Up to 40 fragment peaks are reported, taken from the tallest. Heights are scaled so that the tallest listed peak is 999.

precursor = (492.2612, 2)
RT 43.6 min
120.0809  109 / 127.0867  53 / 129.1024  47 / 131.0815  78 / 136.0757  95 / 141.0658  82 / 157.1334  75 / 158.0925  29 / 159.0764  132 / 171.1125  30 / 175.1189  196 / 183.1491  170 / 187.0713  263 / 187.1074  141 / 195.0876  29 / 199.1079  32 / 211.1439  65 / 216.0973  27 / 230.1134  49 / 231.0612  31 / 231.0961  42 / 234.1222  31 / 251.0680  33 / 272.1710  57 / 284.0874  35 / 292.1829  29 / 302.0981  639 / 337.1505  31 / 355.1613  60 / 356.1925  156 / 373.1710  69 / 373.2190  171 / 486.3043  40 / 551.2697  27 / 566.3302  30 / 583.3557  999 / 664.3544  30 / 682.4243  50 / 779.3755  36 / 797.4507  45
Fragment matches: 175.12 -> y1 +R | 373.22 -> y3 +PT | 486.30 -> y4 +L | 583.36 -> y5 +P | 292.18 -> y5^2 | 682.42 -> y6 +V | 797.45 -> y7 +D | 187.07 -> b2 +AD | 302.10 -> b3 +D | 158.09 -> y1-NH3 | 356.19 -> y3-NH3 | 566.33 -> y5-NH3 | 284.09 -> b3-H2O | 159.08 -> a2 | 171.11 -> internal PT-CO | 183.15 -> internal PL-CO | 199.11 -> internal PT | 211.14 -> internal PL | 231.06 -> internal DD
Putative IDs:
1. ADDVPLPTR (prob. 99%)
Modifications: none; Theoretical neutral mass: 982.5084 Da; Cleavages seen: 6 of 8; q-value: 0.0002; From protein: Bifunctional 3'-phosphoadenosine 5'-phosphosulfate synthase (PTSG_04127, F2U6N6); Observed mass: 982.508 Da

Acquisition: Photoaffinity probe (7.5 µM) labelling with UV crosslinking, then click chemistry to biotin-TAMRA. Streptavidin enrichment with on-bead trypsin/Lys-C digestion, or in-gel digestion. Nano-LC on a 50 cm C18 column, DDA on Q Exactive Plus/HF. The sample was digested using trypsin.